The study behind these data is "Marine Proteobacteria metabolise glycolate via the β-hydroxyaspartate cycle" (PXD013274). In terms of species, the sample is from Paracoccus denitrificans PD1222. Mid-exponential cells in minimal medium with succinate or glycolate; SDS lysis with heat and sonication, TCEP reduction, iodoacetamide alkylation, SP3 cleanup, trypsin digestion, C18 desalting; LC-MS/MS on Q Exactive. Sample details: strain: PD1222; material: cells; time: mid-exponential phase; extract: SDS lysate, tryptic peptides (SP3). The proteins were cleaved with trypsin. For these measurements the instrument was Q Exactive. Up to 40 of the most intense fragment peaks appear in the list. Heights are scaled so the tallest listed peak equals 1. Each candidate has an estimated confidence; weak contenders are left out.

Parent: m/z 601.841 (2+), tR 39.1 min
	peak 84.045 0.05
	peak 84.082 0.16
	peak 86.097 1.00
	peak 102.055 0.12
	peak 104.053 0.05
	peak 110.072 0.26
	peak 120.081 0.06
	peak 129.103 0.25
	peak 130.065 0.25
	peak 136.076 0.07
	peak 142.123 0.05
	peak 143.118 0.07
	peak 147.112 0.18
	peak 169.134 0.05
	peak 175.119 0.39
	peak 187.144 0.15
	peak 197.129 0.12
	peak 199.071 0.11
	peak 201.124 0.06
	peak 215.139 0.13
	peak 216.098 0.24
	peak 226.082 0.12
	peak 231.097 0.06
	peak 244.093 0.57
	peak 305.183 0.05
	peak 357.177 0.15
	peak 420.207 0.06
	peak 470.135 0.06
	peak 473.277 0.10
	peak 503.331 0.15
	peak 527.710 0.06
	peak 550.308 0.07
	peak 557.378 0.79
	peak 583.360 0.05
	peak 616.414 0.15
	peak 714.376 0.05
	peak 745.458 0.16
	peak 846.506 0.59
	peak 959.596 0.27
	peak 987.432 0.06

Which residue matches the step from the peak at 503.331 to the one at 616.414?
Gap 113.083: leucine or isoleucine (L/I), residue mass 113.084.

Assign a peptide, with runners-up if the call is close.
NELTELTVKR
How sure: almost certain, 99%

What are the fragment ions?
y1 175.12
y4 503.33
y5 616.41
y6 745.46
y7 846.51
y8 959.60
b2 244.09
b3 357.18
b2-H2O 226.08
a2 216.10
int LT-CO 187.14
int LT-H2O 197.13
int TV 201.12
int LT 215.14
int TE 231.10
immonium E-H2O 84.05
immonium K-NH3 84.08
immonium L/I 86.10
immonium E 102.06

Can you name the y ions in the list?
y1, y4, y5, y6, y7 and y8.

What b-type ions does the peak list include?
b2 and b3.

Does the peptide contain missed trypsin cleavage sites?
Missed cleavages: 1; C-terminal to K9.